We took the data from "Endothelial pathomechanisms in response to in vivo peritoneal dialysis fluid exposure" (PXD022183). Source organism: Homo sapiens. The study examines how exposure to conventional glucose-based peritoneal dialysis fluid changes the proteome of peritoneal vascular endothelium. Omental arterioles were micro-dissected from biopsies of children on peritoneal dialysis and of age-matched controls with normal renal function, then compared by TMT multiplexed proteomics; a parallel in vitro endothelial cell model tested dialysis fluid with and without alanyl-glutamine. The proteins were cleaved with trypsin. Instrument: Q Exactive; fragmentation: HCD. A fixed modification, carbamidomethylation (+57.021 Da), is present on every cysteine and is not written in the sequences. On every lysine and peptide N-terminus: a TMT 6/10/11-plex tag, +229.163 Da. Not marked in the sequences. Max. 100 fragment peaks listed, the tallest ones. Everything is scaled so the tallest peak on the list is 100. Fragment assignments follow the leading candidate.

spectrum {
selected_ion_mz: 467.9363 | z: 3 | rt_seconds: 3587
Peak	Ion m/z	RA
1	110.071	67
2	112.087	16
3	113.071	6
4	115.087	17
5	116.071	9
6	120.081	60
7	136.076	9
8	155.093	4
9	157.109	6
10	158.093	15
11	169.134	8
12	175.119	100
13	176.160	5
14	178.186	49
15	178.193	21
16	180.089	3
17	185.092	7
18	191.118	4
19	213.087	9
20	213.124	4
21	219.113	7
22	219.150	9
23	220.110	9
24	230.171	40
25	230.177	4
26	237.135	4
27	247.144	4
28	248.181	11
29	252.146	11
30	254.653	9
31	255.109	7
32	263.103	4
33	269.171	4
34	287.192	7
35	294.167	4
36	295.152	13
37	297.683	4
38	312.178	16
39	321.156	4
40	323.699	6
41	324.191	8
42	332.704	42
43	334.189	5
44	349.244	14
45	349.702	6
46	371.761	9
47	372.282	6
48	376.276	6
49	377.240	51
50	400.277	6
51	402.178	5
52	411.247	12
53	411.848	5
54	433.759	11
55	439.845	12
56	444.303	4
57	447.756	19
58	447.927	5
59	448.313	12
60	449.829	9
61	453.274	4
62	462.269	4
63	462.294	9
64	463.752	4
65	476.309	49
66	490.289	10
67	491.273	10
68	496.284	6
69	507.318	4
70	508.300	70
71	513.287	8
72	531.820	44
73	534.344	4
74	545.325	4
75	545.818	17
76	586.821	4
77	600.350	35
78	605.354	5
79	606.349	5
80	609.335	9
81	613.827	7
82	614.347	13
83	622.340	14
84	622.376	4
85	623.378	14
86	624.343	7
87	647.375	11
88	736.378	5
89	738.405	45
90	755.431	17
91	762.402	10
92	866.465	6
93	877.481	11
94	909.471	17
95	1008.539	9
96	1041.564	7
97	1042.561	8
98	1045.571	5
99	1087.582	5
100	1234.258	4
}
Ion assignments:
m/z 175.119: y1
m/z 312.178: y2
m/z 411.247: y3
m/z 508.300: y4
m/z 254.653: y4++
m/z 332.704: y5++
m/z 463.752: y7++
m/z 513.287: y8++
m/z 377.240: b1
m/z 476.309: b2
m/z 623.378: b3
m/z 738.405: b4
m/z 447.756: b5++
m/z 496.284: b6++
m/z 545.818: b7++
m/z 614.347: b8++
m/z 157.109: y1-H2O
m/z 158.093: y1-NH3
m/z 294.167: y2-H2O
m/z 295.152: y2-NH3
m/z 490.289: y4-H2O
m/z 491.273: y4-NH3
m/z 647.375: y5-NH3
m/z 324.191: y5-NH3++
m/z 762.402: y6-NH3
m/z 909.471: y7-NH3
m/z 1008.539: y8-NH3
m/z 877.481: b5-NH3
m/z 349.244: a1
m/z 448.313: a2
m/z 219.150: internal VF-CO
m/z 237.135: internal VH
m/z 247.144: internal VF
m/z 263.103: internal FD
m/z 334.189: internal PVH
m/z 110.071: immonium H
m/z 112.087: immonium R-NH3
m/z 120.081: immonium F
m/z 230.171: whole tag
Top hit: FVFDRPVHR (confident)
Mass error: -0.7 ppm | Bond coverage: 8 of 8 | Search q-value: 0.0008 | Protein: Guanylate-binding protein 1 (GBP1, P32455) | Residues: 236-244 | Termini: one end was not made by the enzyme | Order not fixed by the main ion series: none